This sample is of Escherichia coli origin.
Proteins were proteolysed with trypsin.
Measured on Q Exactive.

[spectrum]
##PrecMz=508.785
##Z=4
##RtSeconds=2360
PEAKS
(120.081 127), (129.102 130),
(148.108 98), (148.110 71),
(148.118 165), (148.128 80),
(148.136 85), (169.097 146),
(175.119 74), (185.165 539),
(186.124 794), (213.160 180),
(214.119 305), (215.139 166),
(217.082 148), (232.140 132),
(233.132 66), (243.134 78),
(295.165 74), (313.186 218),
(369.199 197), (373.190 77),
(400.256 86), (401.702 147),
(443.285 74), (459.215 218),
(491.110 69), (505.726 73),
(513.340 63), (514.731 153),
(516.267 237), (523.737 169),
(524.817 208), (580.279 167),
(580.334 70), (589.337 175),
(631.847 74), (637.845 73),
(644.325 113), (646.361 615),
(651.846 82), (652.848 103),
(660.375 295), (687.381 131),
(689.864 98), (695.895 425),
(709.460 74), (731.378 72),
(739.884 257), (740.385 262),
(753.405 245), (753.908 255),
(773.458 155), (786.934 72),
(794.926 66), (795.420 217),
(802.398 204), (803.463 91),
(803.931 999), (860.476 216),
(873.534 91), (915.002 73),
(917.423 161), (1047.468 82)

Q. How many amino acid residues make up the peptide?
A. A total of 17 residues.

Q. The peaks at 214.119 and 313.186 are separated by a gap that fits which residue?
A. The two peaks differ by 99.067; this matches valine (V), residue mass 99.068.

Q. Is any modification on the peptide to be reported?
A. Negative.

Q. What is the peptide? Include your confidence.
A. {"NVVITDVNEYRLELARK": "99%"}

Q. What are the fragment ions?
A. 443.285: y7^2; 524.817: y8^2; 589.337: y9^2; 646.361: y10^2; 695.895: y11^2; 753.405: y12^2; 803.931: y13^2; 860.476: y14^2; 214.119: b2; 313.186: b3; 129.102: y1-H2O; 580.334: y9-H2O^2; 637.845: y10-NH3^2; 687.381: y11-NH3^2; 794.926: y13-H2O^2; 795.420: y13-NH3^2; 186.124: a2; 185.165: int. VI-CO; 213.160: int. VI; 215.139: int. IT; 217.082: int. TD; 243.134: int. LE; 753.908: y12^2 M+1
Probably mixed in: M[Oxidation]IKSALLVLEDGTQFHGR/4 at m/z 508.52, with 175.119: y1; 232.140: y2; 369.199: y3; 516.267: y4; 644.325: y5; 660.375: b6; 773.458: b7; 802.398: y7; 917.423: y8